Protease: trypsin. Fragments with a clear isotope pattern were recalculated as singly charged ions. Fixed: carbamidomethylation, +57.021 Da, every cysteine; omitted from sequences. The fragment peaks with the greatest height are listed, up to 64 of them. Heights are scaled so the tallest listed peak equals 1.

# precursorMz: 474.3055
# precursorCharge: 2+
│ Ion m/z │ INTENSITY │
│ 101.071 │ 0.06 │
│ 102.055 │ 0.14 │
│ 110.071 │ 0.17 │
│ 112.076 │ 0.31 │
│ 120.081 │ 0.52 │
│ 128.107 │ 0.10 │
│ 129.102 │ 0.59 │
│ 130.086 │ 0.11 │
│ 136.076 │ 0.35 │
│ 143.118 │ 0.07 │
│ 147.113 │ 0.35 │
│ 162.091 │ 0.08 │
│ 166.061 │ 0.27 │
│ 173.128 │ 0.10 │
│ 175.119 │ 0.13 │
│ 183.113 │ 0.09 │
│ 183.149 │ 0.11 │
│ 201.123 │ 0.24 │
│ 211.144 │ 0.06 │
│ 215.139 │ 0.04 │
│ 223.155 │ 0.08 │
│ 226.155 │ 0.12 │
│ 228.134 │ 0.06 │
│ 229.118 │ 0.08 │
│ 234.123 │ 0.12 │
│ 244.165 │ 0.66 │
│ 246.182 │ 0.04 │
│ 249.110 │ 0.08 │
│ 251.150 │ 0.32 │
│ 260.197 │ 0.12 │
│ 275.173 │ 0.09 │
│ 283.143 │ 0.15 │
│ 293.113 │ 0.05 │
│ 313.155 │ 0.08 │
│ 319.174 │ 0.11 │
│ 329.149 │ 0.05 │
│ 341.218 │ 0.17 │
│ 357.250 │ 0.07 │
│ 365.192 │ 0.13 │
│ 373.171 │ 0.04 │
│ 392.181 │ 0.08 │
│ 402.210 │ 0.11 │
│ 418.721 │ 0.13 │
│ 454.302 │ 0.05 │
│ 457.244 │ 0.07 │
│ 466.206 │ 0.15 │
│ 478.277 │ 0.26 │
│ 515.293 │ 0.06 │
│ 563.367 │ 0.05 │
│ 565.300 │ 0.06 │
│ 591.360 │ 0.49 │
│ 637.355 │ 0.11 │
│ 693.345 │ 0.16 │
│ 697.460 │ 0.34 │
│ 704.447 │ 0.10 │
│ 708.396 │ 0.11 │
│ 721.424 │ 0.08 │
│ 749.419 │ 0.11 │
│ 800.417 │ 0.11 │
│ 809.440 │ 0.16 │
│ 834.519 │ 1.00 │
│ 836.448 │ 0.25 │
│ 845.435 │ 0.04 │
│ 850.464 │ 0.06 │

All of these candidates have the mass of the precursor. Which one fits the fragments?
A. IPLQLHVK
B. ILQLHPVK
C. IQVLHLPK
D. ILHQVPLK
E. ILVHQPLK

Selected: C, IQVLHLPK.

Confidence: confident, 98%
Annotated peaks: 147.113 is y1; 244.165 is y2; 357.250 is y3; 834.519 is y7; 341.218 is b3; 454.302 is b4; 591.360 is b5; 704.447 is b6; 129.102 is y1-H2O; 130.086 is y1-NH3; 226.155 is y2-H2O; 563.367 is a5; 478.277 is internal QVLH; 101.071 is immonium Q; 110.071 is immonium H